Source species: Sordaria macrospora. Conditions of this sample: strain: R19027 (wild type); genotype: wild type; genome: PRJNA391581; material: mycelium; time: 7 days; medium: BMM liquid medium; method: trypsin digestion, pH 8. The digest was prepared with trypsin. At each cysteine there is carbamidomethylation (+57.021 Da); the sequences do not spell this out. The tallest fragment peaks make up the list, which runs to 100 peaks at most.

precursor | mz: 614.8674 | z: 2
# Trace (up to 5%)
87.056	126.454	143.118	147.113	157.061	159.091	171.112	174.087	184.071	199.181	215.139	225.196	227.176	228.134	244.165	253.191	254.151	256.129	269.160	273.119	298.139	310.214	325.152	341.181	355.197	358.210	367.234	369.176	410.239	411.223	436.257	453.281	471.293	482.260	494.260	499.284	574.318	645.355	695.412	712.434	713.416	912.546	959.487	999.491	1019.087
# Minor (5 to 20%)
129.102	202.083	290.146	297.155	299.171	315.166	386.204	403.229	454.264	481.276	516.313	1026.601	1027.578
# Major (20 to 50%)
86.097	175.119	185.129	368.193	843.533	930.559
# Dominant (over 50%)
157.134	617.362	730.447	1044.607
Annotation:
  175.119 y1
  290.146 y2
  403.229 y3
  516.313 y4
  617.362 y5
  730.447 y6
  843.533 y7
  930.559 y8
  1044.607 y9
  185.129 b2
  299.171 b3
  386.204 b4
  499.284 b5
  713.416 b7
  273.119 y2-NH3
  712.434 y6-H2O
  912.546 y8-H2O
  1026.601 y9-H2O
  1027.578 y9-NH3
  368.193 b4-H2O
  369.176 b4-NH3
  481.276 b5-H2O
  482.260 b5-NH3
  695.412 b7-H2O
  157.134 a2
  358.210 a4
  471.293 a5
  174.087 internal NS-CO
  184.071 internal NS-H2O
  199.181 internal LL-CO
  202.083 internal NS
  215.139 internal LT
  227.176 internal LL
  228.134 internal IN
  297.155 internal INS-H2O
  315.166 internal INS
  86.097 immonium L/I
  87.056 immonium N
Candidate: AINSLLTLLDR
Est. probability: 0.99
Monoisotopic mass: 1227.7187 Da
Intensity explained: 90%
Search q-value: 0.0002
Protein: HECT-type E3 ubiquitin transferase (SMACR_06263, A0A8S8ZDN5)
Position in protein: 3222-3232
Organism: Sordaria macrospora
Stretches of unproven order: A1-I2